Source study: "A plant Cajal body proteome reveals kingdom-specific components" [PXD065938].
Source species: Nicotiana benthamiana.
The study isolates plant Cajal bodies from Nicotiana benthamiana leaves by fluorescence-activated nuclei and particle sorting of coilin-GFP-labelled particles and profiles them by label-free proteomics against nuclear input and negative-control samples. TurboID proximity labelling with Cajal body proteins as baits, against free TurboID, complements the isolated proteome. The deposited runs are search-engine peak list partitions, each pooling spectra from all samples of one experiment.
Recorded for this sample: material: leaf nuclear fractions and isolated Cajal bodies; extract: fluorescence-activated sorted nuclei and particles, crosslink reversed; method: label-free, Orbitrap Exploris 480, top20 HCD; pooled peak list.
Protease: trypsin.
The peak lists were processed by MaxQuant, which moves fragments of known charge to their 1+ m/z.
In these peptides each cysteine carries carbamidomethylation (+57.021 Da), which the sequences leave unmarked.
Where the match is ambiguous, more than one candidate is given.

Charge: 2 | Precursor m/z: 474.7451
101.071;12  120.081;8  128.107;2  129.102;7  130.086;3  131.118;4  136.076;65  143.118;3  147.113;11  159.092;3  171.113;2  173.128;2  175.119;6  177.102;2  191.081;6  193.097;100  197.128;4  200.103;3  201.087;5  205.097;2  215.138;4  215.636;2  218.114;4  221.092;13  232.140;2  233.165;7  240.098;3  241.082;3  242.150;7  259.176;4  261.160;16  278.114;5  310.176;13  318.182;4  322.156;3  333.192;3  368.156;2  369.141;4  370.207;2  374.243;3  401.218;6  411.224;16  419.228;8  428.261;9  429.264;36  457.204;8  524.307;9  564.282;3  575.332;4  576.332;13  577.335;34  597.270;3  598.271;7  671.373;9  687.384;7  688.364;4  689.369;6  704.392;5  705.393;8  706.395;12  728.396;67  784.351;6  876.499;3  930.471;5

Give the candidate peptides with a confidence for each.
GYGFITYK
How sure: 99%

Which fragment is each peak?
y1 147.11
y2 310.18
y3 411.22
y4 524.31
y5 671.37
y6 728.40
b2 221.09
b3 278.11
y1-H2O 129.10
y1-NH3 130.09
a2 193.10
GF-CO internal 177.10
IT-H2O internal 197.13
GF internal 205.10
IT internal 215.14
FI-CO internal 233.17
FI internal 261.16
GFI internal 318.18
GFIT internal 419.23
immonium F 120.08
immonium Y 136.08

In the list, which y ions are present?
y1, y2, y3, y4, y5 and y6.

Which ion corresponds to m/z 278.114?
For m/z 278.114, the assignment is b3: the first 3 residues (GYG), charge 1+.

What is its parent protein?
UBP1-associated protein 2C-like (LOC104246524, A0A1U7YN22, Nicotiana sylvestris), residues 126 to 133 (shared; other genes: 1).